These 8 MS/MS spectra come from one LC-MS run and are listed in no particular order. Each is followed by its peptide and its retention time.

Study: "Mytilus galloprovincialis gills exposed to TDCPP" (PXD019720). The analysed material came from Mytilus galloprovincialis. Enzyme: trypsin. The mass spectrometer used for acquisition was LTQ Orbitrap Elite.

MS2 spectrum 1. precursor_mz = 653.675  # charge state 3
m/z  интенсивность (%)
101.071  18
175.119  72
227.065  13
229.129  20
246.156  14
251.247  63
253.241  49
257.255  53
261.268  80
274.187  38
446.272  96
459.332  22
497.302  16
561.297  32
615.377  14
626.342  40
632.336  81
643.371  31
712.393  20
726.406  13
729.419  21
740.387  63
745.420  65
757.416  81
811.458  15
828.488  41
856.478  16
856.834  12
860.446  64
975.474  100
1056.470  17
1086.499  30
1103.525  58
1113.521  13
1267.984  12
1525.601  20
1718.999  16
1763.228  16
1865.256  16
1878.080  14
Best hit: [TMT6plex]-RGAENVQDDLADSLAR
Probability: 0.99
Peaks accounted for:
101.071 Imm-Q
175.119 y1
229.129 y2-17
246.156 y2
446.272 y4
497.302 b3-17
561.297 y5
615.377 a4
626.342 b4-17
632.336 y6
643.371 b4
729.419 a5
740.387 b5-17
745.420 y7
757.416 b5
828.488 a6
856.478 b6
860.446 y8
975.474 y9
1086.499 y10-17
1103.525 y10
RT: 99.5 min

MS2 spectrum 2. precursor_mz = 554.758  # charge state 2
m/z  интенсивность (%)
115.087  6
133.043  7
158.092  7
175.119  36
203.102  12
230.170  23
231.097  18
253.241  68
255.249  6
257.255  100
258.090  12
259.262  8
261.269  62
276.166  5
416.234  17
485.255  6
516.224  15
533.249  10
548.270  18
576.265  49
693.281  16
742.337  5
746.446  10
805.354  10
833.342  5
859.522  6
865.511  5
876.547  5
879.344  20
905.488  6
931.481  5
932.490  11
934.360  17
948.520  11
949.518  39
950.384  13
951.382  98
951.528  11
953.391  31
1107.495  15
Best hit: [TMT6plex]-GEC[Carbamidomethyl]PC[Carbamidomethyl]TR
Probability: 0.95
Peaks accounted for:
133.043 Imm-C(cam)
158.092 y1-17
175.119 y1
230.170 tag ion
276.166 y2
416.234 b2
516.224 y4-17
533.249 y4
548.270 a3
576.265 b3
693.281 y5
805.354 a5
833.342 b5
RT: 23.6 min

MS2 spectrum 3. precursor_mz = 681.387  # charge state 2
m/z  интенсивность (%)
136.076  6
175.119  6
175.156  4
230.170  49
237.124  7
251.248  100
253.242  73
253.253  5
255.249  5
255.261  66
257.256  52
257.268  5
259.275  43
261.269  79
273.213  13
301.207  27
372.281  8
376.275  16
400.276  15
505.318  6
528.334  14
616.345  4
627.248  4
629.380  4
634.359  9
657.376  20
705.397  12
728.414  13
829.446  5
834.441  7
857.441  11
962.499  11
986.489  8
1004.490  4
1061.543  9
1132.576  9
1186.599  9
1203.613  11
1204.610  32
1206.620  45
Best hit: [TMT6plex]-AVQEAEEK[TMT6plex]
Probability: 0.99
Peaks accounted for:
230.170 tag ion
273.213 a1
301.207 b1
372.281 a2
376.275 y1
400.276 b2
505.318 y2
528.334 b3
616.345 y3-18
629.380 a4
634.359 y3
657.376 b4
705.397 y4
728.414 b5
834.441 y5
962.499 y6
986.489 b7
RT: 60.8 min

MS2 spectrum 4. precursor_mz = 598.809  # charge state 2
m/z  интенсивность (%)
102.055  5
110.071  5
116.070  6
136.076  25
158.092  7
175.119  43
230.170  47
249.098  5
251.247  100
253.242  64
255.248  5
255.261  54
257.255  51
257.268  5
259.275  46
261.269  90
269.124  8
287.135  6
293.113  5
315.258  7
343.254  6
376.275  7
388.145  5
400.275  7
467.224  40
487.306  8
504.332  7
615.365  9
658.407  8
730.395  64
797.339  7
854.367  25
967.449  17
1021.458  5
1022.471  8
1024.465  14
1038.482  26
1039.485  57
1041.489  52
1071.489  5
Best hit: [TMT6plex]-IGSQDYER
Probability: 0.99
Peaks accounted for:
102.055 Imm-E
136.076 Imm-Y
158.092 y1-17
175.119 y1
230.170 tag ion
287.135 y2-17
315.258 a1
343.254 b1
388.145 internal-GSQD
400.275 b2
467.224 y3
487.306 b3
615.365 b4
730.395 b5
797.339 y6
854.367 y7
RT: 60.7 min

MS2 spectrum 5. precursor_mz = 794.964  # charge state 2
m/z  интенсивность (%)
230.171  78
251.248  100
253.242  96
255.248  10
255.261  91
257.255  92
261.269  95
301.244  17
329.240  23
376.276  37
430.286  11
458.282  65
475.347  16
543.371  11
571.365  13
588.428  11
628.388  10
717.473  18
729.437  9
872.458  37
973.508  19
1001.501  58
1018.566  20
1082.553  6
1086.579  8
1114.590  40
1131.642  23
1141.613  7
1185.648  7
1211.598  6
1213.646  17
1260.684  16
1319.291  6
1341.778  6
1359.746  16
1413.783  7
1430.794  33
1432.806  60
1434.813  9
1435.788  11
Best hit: [TMT6plex]-VEIGEDELVK[TMT6plex]
Probability: 0.99
Peaks accounted for:
230.171 tag ion
301.244 a1
329.240 b1
376.276 y1
430.286 a2
458.282 b2
475.347 y2
543.371 a3
571.365 b3
588.428 y3
628.388 b4
717.473 y4
872.458 b6
973.508 a7
1001.501 b7
1018.566 y7
1114.590 b8
1131.642 y8
1213.646 b9
1260.684 y9
RT: 132.3 min

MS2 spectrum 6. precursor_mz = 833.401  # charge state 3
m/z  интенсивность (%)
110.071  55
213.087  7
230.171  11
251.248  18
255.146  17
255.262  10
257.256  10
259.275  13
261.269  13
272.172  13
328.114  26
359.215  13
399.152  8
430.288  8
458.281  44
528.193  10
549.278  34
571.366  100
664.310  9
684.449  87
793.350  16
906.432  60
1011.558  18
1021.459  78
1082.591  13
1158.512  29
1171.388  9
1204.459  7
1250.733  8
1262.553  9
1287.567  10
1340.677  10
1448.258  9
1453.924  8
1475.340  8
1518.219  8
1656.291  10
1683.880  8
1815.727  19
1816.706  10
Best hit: [TMT6plex]-EVIIPDDAEEHDLEDYNPR
Probability: 0.99
Peaks accounted for:
110.071 Imm-H
213.087 internal-PD
230.171 tag ion
255.146 y2-17
272.172 y2
328.114 internal-PDD
359.215 b1
399.152 internal-PDDA
430.288 a2
458.281 b2
528.193 internal-PDDAE
549.278 y4
571.366 b3
664.310 y5
684.449 b4
793.350 y6
906.432 y7
1011.558 b7
1021.459 y8
1082.591 b8
1158.512 y9
1287.567 y10
1340.677 b10
RT: 134.1 min

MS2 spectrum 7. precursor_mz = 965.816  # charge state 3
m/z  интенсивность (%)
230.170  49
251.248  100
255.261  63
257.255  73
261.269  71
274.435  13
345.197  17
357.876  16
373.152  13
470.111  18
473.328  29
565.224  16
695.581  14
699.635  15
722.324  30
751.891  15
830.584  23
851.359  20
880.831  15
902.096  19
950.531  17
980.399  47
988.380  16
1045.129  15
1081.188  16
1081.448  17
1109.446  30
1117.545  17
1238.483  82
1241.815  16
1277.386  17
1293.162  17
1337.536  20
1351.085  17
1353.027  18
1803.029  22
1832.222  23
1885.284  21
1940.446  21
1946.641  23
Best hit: [TMT6plex]-DFDDEEEEVEEVDQQK[TMT6plex]PK[TMT6plex]
Probability: 0.99
Peaks accounted for:
230.170 tag ion
345.197 b1
473.328 y2
722.324 b4
830.584 y3
851.359 b5
980.399 b6
1081.448 a7
1109.446 b7
1238.483 b8
1337.536 b9
RT: 130.8 min

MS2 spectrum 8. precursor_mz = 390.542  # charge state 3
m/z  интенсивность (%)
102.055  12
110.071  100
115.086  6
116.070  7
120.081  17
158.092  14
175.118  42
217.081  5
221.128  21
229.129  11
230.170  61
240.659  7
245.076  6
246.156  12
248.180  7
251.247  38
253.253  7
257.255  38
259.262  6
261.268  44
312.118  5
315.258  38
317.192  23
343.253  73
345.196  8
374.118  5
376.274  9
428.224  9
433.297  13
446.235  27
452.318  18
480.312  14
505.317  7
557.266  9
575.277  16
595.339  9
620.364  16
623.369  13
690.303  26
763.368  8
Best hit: [TMT6plex]-LHDEEAAR
Probability: 0.99
Peaks accounted for:
102.055 Imm-E
110.071 Imm-H
158.092 y1-17
175.118 y1
217.081 internal-DE-28
229.129 y2-17
230.170 tag ion
240.659 b2^2
245.076 internal-DE
246.156 y2
315.258 a1
317.192 y3
343.253 b1
374.118 internal-DEE
428.224 y4-18
446.235 y4
452.318 a2
480.312 b2
557.266 y5-18
575.277 y5
595.339 b3
690.303 y6
RT: 27.5 min